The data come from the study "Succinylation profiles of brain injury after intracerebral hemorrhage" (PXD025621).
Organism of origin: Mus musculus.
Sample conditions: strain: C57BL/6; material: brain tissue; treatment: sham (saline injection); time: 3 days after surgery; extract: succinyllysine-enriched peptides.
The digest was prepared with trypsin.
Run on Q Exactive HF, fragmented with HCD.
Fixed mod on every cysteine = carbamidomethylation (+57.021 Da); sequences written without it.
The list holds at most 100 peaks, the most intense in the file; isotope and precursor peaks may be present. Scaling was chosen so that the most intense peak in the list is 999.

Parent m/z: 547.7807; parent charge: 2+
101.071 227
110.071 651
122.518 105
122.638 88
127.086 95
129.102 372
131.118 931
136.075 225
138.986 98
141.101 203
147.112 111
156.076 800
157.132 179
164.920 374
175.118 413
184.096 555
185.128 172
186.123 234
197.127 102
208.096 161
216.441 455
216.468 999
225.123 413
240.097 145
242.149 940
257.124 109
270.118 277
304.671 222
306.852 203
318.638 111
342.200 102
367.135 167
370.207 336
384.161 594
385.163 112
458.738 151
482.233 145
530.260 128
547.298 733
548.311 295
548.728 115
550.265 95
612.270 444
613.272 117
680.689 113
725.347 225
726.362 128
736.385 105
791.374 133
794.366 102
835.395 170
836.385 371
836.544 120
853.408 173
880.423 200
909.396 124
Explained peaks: 156.076 = y1 +H, 270.118 = y2 +N, 384.161 = y3 +N, 612.270 = y4 +K(+100.02), 725.347 = y5 +L, 853.408 = y6 +Q, 242.149 = b2 +IQ, 370.207 = b3 +Q, 367.135 = y3-17, 836.385 = y6-17, 225.123 = b2-17, 101.071 = imm(Q), 110.071 = imm(H), 385.163 = y3 M+1, 613.272 = y4 M+1
Candidates:
1. IQQLK(+100.02)NNH (confidence 0.99)
PTMs: succinylation on K5; Calculated mass: 1093.5516 Da; Error: -4.4 ppm; Intensity explained: 38%; Bond coverage: 6 of 7; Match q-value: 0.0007; Protein's organism: Mus musculus; Order not shown by the fragments: I1-Q2